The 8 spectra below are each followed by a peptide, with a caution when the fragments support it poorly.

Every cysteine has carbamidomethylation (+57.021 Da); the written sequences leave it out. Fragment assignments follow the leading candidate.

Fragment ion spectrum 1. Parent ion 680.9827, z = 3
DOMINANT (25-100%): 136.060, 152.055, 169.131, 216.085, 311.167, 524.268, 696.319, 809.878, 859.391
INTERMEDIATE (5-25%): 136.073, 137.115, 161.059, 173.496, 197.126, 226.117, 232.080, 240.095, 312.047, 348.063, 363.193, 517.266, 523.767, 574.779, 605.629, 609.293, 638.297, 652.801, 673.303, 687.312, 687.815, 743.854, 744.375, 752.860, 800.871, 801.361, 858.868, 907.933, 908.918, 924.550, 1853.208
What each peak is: y3 (363.193), y9^2 (517.266), y10^2 (574.779), y15^2 (858.868), y17^3 (638.297), b3 (226.117), y6-18 (744.375), y11-98^2 (609.293), y12-98^2 (652.801), y13-98^2 (696.319), y14-98^2 (752.860), y15-98^2 (809.878), y17-98^2 (907.933), int PVN (311.167)
Leading candidate: GAPVNISSS[Phospho]DLTGRQDTSR - highly likely, 85% or GAPVNISS[Phospho]SDLTGRQDTSR - less likely, 10%
Modified residues: phosphorylation on S9
Bond coverage: 6 of 18
Protein match: Casein kinase I isoform delta (CSNK1D, P48730)

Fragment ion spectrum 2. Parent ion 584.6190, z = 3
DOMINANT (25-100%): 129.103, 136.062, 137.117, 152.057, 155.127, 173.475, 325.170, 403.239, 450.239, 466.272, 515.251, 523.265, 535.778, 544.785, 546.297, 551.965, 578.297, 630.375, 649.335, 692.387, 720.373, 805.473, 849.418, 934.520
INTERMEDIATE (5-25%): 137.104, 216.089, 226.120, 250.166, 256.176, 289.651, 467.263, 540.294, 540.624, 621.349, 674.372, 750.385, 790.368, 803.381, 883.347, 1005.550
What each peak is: y1 (155.127), y2 (256.176), y7 (790.368), b4 (450.239), b5 (578.297), b5^2 (289.651), b6 (649.335), b6^2 (325.170), b7 (720.373), b8 (849.418), y1-18 (137.117), y7-98 (692.387), y8-98 (805.473), y8-98^2 (403.239), y9-98 (934.520), y10-98 (1005.550), b11-18^2 (544.785), b15-98^2 (750.385), a6 (621.349), p-98^3 (551.965)
Leading candidate: R[Label:13C(6)15N(4)]APDQAAEIGSR[Label:13C(6)15N(4)]GS[Phospho]TK[Label:13C(6)15N(2)] - about even, 60% or R[Label:13C(6)15N(4)]APDQAAEIGS[Phospho]R[Label:13C(6)15N(4)]GSTK[Label:13C(6)15N(2)] - less likely, 35% or R[Label:13C(6)15N(4)]APDQAAEIGSR[Label:13C(6)15N(4)]GST[Phospho]K[Label:13C(6)15N(2)] - less likely, 5%
Protein match: Mitochondrial import inner membrane translocase subunit TIM50 (TIMM50, Q3ZCQ8)

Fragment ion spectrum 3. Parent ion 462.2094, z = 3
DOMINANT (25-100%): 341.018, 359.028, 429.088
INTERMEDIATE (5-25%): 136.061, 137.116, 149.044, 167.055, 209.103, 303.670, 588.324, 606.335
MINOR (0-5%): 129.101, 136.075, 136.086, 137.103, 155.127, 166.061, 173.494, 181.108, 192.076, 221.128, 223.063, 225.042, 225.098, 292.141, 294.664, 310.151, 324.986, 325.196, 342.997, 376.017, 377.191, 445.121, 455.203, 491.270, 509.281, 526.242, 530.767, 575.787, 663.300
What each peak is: y1 (155.127), b2 (209.103), b3 (310.151), y1-18 (137.116), y3-18 (325.196), y5-98 (509.281), y6-98 (606.335), y6-98^2 (303.670), b3-18 (292.141), b5-18 (526.242), b6-18 (663.300), a2 (181.108)
Leading candidate: AHTFSHPPS[Phospho]STK[Label:13C(6)15N(2)] - about even, 40% or AHTFSHPPSS[Phospho]TK[Label:13C(6)15N(2)] - less likely, 30% or AHTFSHPPSST[Phospho]K[Label:13C(6)15N(2)] - less likely, 10% or AHTFS[Phospho]HPPSSTK[Label:13C(6)15N(2)] - less likely, 5%
Protein match: TBC1 domain family member 4 (TBC1D4, O60343)

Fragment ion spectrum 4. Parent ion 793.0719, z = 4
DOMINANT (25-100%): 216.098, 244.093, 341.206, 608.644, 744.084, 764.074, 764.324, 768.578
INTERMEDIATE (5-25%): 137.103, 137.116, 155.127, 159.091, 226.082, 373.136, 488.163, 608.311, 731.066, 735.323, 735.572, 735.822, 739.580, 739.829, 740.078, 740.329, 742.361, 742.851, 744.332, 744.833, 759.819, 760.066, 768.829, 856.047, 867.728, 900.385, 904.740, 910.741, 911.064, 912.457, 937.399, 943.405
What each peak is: no assignments
Leading candidate: no peptide assigned

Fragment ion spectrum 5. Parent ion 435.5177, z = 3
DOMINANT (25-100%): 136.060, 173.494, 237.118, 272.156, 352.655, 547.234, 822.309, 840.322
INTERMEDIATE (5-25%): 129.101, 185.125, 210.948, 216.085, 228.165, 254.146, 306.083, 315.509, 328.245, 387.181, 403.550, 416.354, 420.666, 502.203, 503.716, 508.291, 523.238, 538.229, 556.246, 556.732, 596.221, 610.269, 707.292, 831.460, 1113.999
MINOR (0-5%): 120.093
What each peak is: y1 (185.125), y2 (272.156), y3 (387.181), y4 (502.203), y10^2 (596.221), y2-18 (254.146), y8-98 (840.322), y8-98^2 (420.666), y9-98^2 (503.716), y10-98^2 (547.234)
Leading candidate: ISR[Label:13C(6)15N(4)]PGDS[Phospho]DDSR[Label:13C(6)15N(4)] - almost certain, 98%
Modified residues: a heavy SILAC label on R3, phosphorylation on S7 and a heavy SILAC label on R11
Bond coverage: 5 of 10
Protein match: Heterogeneous nuclear ribonucleoprotein L (HNRNPL, P14866)

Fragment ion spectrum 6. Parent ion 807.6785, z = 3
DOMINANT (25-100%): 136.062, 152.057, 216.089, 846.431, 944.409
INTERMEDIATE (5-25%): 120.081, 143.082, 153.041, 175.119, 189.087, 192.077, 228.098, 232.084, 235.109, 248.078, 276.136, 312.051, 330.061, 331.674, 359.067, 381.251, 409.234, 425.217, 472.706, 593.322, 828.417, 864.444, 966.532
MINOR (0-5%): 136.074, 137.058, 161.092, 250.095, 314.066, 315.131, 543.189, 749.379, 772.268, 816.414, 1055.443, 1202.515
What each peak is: y1 (175.119), y3 (409.234), y5 (593.322), y8 (944.409), y8^2 (472.706), b2 (189.087), b11 (1202.515), y6-98^2 (331.674), y7-98 (749.379), y8-98 (846.431), y9-17 (1055.443), b3-18 (228.098), b4-98 (315.131), b7-18 (772.268), a2 (161.092), immonium F (120.081), immonium Y (136.074)
Leading candidate: STGS[Phospho]VDYLALDFQPSS[Phospho]PSPHR - about even, 55% or STGSVDY[Phospho]LALDFQPSS[Phospho]PSPHR - less likely, 15% or S[Phospho]TGSVDYLALDFQPSS[Phospho]PSPHR - less likely, 15%
Protein match: GRB2-associated-binding protein 2 (GAB2, Q9UQC2)

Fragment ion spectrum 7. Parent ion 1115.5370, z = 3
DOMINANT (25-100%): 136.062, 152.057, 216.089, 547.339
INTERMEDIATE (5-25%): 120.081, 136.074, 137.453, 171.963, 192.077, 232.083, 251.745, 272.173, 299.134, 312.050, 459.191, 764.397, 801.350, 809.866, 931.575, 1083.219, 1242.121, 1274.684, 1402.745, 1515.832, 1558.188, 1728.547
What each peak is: no assignments
Leading candidate: unassigned

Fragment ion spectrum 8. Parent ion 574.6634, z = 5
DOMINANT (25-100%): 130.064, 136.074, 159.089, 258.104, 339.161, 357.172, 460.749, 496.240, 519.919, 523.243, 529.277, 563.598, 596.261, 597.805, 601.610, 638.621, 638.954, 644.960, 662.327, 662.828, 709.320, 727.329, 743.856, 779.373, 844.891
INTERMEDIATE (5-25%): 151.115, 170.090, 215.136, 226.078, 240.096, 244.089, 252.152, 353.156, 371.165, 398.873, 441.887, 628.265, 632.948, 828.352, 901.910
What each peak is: y13^2 (828.352), y14^3 (596.261), b2 (258.104), b3 (357.172), b6 (727.329), y8-98^2 (460.749), y9-98^2 (529.277), y10-98^2 (597.805), y11-98^2 (662.327), y12-98^2 (743.856), y13-98^2 (779.373), y14-98^2 (844.891), y15-98^2 (901.910), b2-18 (240.096), b3-18 (339.161), b5-18 (523.243), b6-18 (709.320), int EN-18 (226.078), int EN (244.089), int PSW-18 (353.156), int PSW (371.165), immonium Y (136.074), immonium W (159.089), y11-98^2+i (662.828)
Leading candidate: QEVPSWLENMAYEHHYK[Label:13C(6)15N(2)]GSS[Phospho]R[Label:13C(6)15N(4)]GR[Label:13C(6)15N(4)] - about even, 60% or QEVPSWLENMAYEHHYK[Label:13C(6)15N(2)]GS[Phospho]SR[Label:13C(6)15N(4)]GR[Label:13C(6)15N(4)] - less likely, 35%
Protein match: ATP-dependent RNA helicase DDX3X (DDX3X, O00571)

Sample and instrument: Material from Homo sapiens was analysed. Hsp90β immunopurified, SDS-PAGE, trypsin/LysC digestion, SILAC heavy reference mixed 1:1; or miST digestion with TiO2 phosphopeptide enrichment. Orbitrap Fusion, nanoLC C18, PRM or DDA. The mass spectrometer used for acquisition was Orbitrap Fusion.